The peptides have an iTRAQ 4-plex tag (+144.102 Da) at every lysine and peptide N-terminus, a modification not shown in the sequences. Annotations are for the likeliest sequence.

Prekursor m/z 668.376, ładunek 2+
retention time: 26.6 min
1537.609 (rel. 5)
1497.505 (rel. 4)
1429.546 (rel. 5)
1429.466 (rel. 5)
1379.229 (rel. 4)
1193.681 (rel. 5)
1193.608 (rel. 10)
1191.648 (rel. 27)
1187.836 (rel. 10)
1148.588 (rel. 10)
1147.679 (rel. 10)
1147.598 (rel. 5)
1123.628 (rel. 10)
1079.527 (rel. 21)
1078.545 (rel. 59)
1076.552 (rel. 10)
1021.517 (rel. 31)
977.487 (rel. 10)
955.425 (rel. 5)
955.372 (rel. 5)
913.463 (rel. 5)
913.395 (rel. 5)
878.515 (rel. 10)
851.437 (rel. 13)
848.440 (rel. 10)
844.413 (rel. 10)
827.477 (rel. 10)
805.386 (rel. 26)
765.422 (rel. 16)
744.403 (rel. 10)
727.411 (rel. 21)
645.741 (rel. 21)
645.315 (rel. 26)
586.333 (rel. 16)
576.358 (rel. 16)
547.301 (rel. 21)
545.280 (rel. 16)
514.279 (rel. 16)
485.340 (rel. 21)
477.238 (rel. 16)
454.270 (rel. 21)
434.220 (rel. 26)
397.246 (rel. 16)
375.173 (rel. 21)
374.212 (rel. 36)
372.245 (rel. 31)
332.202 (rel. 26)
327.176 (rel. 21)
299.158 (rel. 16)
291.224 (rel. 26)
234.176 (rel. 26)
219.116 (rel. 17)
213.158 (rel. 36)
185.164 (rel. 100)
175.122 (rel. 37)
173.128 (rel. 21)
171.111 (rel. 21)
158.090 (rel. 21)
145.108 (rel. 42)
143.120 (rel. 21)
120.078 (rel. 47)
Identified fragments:
175.122 → y1
851.437 → y7
1021.517 → y9
1078.545 → y10
372.245 → b3
848.440 → b7
977.487 → b8
158.090 → y1-NH3
477.238 → internal-LTFD
120.078 → immonium F
145.108 → cleaved tag
Best match: IGGLTFDELAR (prob. 99%)
Modifications: only the fixed ones
Protein match: glutamate synthase (ferredoxin) (COLO4_36597, A0A1R3G7I2)
Observed mass: 1334.737 Da

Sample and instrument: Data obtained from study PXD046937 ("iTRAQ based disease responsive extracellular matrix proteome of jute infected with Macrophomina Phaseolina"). The sample was obtained from Corchorus olitorius. The sample: run type: fraction series; material: seedling extracellular matrix; extract: CaCl2-extracted cell wall proteins; itraq mix: uninfected control (114), Macrophomina phaseolina infected 24 h (115), 48 h (116), 96 h (117); fraction: SCX fraction 7. The digesting enzyme was trypsin. Instrument used: TripleTOF 6600.